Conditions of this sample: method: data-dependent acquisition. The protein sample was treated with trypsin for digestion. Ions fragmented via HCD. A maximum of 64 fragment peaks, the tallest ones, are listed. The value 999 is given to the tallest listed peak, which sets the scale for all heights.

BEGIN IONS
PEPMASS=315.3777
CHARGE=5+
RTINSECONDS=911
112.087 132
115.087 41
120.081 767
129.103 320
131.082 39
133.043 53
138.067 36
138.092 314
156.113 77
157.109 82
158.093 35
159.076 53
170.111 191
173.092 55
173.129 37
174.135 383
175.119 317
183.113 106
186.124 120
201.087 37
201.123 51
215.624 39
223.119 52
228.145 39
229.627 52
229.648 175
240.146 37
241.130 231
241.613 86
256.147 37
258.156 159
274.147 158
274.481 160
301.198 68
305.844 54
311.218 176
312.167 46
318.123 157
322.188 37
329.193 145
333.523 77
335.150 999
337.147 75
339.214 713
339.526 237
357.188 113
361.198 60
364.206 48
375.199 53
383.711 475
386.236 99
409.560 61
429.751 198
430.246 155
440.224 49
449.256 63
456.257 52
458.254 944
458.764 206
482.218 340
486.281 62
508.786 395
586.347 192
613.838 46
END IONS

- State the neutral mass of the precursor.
  Using (m/z − 1.00728) × 5, the mass is 1571.852 Da.

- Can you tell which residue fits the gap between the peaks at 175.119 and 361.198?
  They sit 186.079 apart, and that matches tryptophan (W) (residue mass 186.079).

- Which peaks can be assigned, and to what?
  175.12 -> y1, 361.20 -> y2, 458.25 -> y3, 229.63 -> y3++, 586.35 -> y4, 386.24 -> y6++, 429.75 -> y7++, 305.84 -> y8+++, 508.79 -> y9++, 339.53 -> y9+++, 258.16 -> b2, 329.19 -> b3, 157.11 -> y1-H2O, 158.09 -> y1-NH3, 449.26 -> y8-H2O++, 613.84 -> y11-H2O++, 240.15 -> b2-H2O, 241.13 -> b2-NH3, 312.17 -> b3-NH3, 440.22 -> b4-H2O, 301.20 -> a3, 357.19 -> int(RAE), 456.26 -> int(RAEV), 112.09 -> imm R-NH3

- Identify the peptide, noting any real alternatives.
    TRAEVTGSGKKPWR 99%